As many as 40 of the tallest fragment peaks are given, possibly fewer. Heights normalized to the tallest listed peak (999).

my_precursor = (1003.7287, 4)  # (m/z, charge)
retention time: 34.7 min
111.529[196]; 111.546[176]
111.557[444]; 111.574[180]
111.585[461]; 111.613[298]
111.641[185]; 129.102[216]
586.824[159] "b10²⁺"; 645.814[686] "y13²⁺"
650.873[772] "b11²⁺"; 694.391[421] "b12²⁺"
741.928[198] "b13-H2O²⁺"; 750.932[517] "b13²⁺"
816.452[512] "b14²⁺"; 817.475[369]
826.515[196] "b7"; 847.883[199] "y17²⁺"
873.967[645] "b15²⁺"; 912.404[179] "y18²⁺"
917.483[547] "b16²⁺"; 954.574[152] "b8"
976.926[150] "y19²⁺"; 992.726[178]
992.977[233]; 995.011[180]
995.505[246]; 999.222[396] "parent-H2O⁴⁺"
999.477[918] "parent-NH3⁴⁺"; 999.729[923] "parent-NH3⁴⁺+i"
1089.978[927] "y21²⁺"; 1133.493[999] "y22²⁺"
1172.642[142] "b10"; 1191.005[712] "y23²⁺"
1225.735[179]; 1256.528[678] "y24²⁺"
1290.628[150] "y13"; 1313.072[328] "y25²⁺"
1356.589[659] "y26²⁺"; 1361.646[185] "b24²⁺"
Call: TLRDKLVQSMKSLMDSPEEESMADGSSSSSAPRPAMR
Confidence in the match: probable
Other candidates: none close
Calculated monoisotopic mass: 4010.8806 Da
Precursor mass error: +1.3 ppm
Intensity explained: 78%
Backbone bonds with an ion: 13 of 36
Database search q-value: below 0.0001
Species: Akkermansia muciniphila

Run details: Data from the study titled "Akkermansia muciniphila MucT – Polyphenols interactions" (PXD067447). Sample source (organism): Akkermansia muciniphila ATCC BAA-835. Sample details: strain: MucT (ATCC BAA-835); material: cells; medium: basal medium; treatment: vehicle control; time: 21 h. The protease here was trypsin. The peptide ions were fragmented by HCD; the mass spectrometer was Orbitrap Exploris 480.